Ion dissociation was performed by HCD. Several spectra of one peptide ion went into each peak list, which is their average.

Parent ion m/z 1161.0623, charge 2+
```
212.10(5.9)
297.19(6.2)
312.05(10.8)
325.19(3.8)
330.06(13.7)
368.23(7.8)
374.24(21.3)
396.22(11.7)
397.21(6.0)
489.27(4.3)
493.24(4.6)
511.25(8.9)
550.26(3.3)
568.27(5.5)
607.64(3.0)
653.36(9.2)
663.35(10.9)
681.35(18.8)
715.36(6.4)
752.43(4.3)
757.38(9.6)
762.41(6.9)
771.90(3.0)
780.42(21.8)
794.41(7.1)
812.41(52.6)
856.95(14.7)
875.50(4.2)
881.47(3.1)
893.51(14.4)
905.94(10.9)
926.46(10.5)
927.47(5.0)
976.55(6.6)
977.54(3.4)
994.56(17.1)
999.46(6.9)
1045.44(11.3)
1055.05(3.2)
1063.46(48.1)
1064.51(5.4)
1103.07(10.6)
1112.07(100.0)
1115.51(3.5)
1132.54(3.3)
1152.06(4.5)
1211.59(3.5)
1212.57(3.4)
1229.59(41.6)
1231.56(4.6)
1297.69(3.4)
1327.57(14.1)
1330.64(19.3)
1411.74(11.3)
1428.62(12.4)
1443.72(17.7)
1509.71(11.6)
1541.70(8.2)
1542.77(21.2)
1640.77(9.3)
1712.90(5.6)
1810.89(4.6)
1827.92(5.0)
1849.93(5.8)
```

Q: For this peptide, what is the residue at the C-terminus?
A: Lysine (K)

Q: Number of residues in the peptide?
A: A total of 23 residues.

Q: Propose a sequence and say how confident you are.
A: GGPLADGIVITPSH(+79.97)NPPEDGGIK, 0.99

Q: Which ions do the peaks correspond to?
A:
212.10 → b3
297.19 → a4
325.19 → b4
368.23 → a5
374.24 → y4
396.22 → b5
397.21 → internal-PLAD
489.27 → y5
493.24 → b6-H2O
511.25 → b6
550.26 → b7-H2O
568.27 → b7
653.36 → a8
663.35 → b8-H2O
681.35 → b8
715.36 → y7
752.43 → a9
762.41 → b9-H2O
780.42 → b9
794.41 → y8-H2O
812.41 → y8
875.50 → b10-H2O
893.51 → b10
905.94 → y17++
926.46 → y9
927.47 → y9 13C
976.55 → b11-H2O
994.56 → b11
1112.07 → prec-H3PO4++
1152.06 → prec-H2O++
1327.57 → y12
1428.62 → y13
1509.71 → b15
1541.70 → y14
1640.77 → y15
1810.89 → y17

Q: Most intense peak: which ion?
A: m/z: 1112.07 | Ion: prec-H3PO4++ | Description: the whole peptide after loss of phosphoric acid

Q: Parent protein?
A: Phosphoglucomutase (pgm, P36938), residues 134 to 156.

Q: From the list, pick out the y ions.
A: y4, y5, y7, y8, y9, y12, y13, y14, y15 and y17.